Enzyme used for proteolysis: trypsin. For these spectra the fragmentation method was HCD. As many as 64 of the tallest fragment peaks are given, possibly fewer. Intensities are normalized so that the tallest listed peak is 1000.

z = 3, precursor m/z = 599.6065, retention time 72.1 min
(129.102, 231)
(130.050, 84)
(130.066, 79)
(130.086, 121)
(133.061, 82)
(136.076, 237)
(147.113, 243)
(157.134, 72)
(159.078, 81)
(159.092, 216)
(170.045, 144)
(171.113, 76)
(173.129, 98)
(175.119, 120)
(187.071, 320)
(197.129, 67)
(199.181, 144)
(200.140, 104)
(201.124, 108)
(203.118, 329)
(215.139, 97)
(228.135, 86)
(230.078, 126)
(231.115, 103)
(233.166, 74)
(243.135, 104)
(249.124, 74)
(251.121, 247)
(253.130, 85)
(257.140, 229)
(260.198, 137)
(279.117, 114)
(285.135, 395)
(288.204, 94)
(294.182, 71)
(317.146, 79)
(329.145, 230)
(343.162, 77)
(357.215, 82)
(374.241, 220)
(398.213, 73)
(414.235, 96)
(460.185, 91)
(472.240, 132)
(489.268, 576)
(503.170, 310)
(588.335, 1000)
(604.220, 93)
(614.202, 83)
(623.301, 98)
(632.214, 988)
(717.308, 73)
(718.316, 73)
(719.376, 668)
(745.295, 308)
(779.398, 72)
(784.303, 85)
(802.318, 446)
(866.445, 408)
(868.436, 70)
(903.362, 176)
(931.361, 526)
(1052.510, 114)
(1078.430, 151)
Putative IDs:
1. HFCDELGEFMVDNLK: 99%
Modified residues: none | Calculated monoisotopic mass: 1795.7909 Da | Precursor error: +3.7 ppm | Backbone bonds with an ion: 12 of 14 | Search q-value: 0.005 | Precursor neutral mass: 1795.798 Da
Assigned peaks: 588.335 is y5; 632.214 is b5; 719.376 is y6; 489.268 is y4; 931.361 is b8; 802.318 is b7; 866.445 is y7; 285.135 is b2; 187.071 is internal GE; 503.170 is b4; 745.295 is b6; 251.121 is internal FM-CO; 147.113 is y1; 129.102 is y1-H2O; 329.145 is internal VDN; 257.140 is a2; 374.241 is y3; 903.362 is a8; 1078.430 is b9; 260.198 is y2; 472.240 is y4-NH3; 230.078 is internal DN; 130.086 is y1-NH3; 279.117 is internal FM; 1052.510 is y9; 200.140 is internal NL-CO; 243.135 is internal EL; 231.115 is internal MV; 215.139 is internal EL-CO; 604.220 is a5; 460.185 is internal MVDN; 228.135 is internal NL; 784.303 is b7-H2O; 614.202 is b5-H2O; 357.215 is y3-NH3; 159.078 is internal GE-CO; 343.162 is internal DNL; 171.113 is internal LG; 717.308 is a6